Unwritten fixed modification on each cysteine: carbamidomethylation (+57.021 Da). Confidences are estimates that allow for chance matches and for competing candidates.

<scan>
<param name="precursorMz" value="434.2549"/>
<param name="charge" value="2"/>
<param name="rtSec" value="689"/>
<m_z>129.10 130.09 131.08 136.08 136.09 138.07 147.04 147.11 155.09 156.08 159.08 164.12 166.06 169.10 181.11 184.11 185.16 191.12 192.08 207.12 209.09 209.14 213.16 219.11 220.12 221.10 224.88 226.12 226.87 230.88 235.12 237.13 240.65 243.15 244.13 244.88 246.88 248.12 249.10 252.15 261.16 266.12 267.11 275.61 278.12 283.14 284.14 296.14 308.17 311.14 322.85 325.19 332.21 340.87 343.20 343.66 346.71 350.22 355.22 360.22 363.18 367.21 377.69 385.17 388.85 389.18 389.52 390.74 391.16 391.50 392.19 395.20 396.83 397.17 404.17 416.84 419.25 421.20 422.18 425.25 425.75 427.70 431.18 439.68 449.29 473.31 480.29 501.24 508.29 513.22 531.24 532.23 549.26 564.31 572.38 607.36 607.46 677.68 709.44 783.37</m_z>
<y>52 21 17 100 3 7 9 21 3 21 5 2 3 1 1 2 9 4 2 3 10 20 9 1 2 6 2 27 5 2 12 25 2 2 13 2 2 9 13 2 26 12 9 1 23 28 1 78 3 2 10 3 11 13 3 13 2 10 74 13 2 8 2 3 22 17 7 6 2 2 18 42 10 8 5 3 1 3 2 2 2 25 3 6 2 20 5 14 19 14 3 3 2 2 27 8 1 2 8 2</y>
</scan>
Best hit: SAHVIVNK, 0.99
Calculated mass: 866.4974 Da | Matched intensity: 45% | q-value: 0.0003 | Source protein: RNA-binding region RNP-1 domain-containing protein (DDB_G0284167, Q54Q30) | Species: Dictyostelium discoideum | Neutral mass: 866.495 Da | Residues the ladder does not order: none
Ions assigned: 129.10 -> y1-H2O, 130.09 -> y1-NH3, 131.08 -> a2, 147.11 -> y1, 159.08 -> b2, 243.15 -> y2-H2O, 244.13 -> y2-NH3, 261.16 -> y2, 278.12 -> b3-H2O, 296.14 -> b3, 308.17 -> int AHV, 343.20 -> y3-NH3, 346.71 -> y6-NH3++, 350.22 -> int HVI, 355.22 -> y6++, 360.22 -> y3, 367.21 -> a4, 390.74 -> y7++, 395.20 -> b4, 425.25 -> precursor-H2O++, 473.31 -> y4, 480.29 -> a5, 508.29 -> b5, 572.38 -> y5, 607.36 -> b6, 709.44 -> y6

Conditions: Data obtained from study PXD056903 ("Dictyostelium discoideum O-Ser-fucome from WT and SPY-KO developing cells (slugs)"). Derived from Dictyostelium discoideum. O-fucosylated proteins of Dictyostelium discoideum slugs were captured by immunoprecipitation with anti-O-Ser-fucose antibodies. Wild-type AX3 was compared with a spy knockout lacking the O-fucosyltransferase, using three biological replicates with three technical replicates each. Sample conditions: strain: AX3; genotype: wild type; treatment: immunoprecipitation with anti-O-Ser-fucose antibody; extract: anti-FOS immunoprecipitate. Proteins were subjected to digestion with trypsin. MS2 spectra: HCD, acquired on Q Exactive Plus.